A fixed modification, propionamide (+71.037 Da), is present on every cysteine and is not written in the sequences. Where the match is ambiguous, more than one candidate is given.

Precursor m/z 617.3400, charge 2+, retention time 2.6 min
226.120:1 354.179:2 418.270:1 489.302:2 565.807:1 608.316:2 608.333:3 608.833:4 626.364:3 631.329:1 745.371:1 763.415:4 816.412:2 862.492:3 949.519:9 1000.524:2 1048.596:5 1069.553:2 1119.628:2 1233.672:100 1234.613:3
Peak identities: 418.270: y4+ | 489.302: y5+ +A | 626.364: y6+ +H | 763.415: y7+ +H | 862.492: y8+ +V | 949.519: y9+ +S | 1048.596: y10+ +V | 1119.628: y11+ +A | 608.316: b6+ | 745.371: b7+ +H | 816.412: b8+ +A | 1000.524: b10+ +LA | 354.179: b4-H2O+ | 1069.553: b11-H2O+ | 608.333: parent-H2O++ | 608.833: parent-NH3++ | 1233.672: parent+
Best hit: NAVSVHHALASK 99%
Mods: none; Molecular formula: C53H88N18O16; Cleavages seen: 9 of 11; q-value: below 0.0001; Source protein: PH and SEC7 domain-containing protein 3 (PSD3, Q9NYI0); Protein positions: 844-855; Taxon: Homo sapiens; Observed mass: 1232.665 Da; Order not shown by the fragments: L9-A10, S11-K12

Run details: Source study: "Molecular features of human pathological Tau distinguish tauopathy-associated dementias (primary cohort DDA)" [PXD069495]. The sample was obtained from Homo sapiens. Experimental condition: material: cerebral cortex; clinical group: chronic traumatic encephalopathy; extract: sarkosyl-insoluble fraction. Digest: trypsin. Acquisition was done on timsTOF Pro.